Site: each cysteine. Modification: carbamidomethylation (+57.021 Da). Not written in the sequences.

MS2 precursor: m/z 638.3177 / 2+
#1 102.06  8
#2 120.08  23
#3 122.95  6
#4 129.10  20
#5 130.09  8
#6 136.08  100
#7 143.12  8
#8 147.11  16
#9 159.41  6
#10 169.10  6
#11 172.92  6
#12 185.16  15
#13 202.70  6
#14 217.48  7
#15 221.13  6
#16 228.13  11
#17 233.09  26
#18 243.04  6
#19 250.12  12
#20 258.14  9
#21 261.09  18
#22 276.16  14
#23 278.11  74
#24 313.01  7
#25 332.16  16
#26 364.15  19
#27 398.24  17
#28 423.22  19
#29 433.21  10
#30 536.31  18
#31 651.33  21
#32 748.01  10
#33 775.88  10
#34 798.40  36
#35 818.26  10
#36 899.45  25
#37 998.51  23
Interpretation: YNVTFDLFEK
Conf.: firm
Modifications: none
Calculated mass: 1274.6183 Da
Matched intensity: 71%
Cleavages seen: 8 of 9
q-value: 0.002
Protein match: Glutathione peroxidase (726269, A0A7M7L1N9)
Position in protein: 129-138
Organism: Apis mellifera
Residues the ladder does not order: Y1-N2
Peaks accounted for: y1 = 147.11; y2 = 276.16; y3 = 423.22; y4 = 536.31; y5 = 651.33; y6 = 798.40; y7 = 899.45; y8 = 998.51; b2 = 278.11; y1-18 = 129.10; y1-17 = 130.09; y2-18 = 258.14; b2-17 = 261.09; a2 = 250.12; internal-TFD = 364.15; imm(E) = 102.06; imm(F) = 120.08; imm(Y) = 136.08

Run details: Biological source: Apis mellifera. The enzyme used for digestion was trypsin. Tandem mass spectra were obtained on Q Exactive HF-X.